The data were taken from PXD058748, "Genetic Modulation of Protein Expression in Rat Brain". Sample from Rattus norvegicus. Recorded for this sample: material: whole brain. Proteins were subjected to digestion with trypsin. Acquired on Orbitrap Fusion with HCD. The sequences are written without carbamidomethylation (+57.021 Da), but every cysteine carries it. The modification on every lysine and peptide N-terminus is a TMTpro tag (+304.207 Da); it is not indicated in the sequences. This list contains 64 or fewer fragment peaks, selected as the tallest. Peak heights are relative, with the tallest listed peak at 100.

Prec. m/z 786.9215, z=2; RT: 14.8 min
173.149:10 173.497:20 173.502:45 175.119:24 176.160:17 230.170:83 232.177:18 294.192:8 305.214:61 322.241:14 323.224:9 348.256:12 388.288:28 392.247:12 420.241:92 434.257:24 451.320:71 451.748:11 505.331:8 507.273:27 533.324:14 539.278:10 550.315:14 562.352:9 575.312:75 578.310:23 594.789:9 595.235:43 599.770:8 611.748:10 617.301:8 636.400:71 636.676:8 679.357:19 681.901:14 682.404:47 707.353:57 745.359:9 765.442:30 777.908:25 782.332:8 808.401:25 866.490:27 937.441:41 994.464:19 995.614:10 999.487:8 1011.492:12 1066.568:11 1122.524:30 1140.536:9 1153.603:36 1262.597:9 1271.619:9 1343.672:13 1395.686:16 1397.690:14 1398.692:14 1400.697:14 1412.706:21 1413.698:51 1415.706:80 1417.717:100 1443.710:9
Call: DSAETEGQK
ID confidence: very strong
Runners-up: none in contention
Mods: only the fixed ones
Elemental formula: C53[13C]14H111N13[15N]4O25
Calculated monoisotopic mass: 1571.8288 Da
Precursor mass error: -0.2 ppm
Matched intensity: 41%
Precursor neutral mass: 1571.828 Da
Residues the ladder does not order: none
Peak annotations:
420.241	b1
451.320	y1
636.400	y3
305.214	cleaved tag
707.353	b4
937.441	b6
1153.603	y8
765.442	y4
1122.524	b8
866.490	y5
507.273	b2
808.401	b5
777.908	parent-H2O++
578.310	b3
679.357	a4
994.464	b7
550.315	a3
392.247	a1
1066.568	y7
562.352	y2-NH3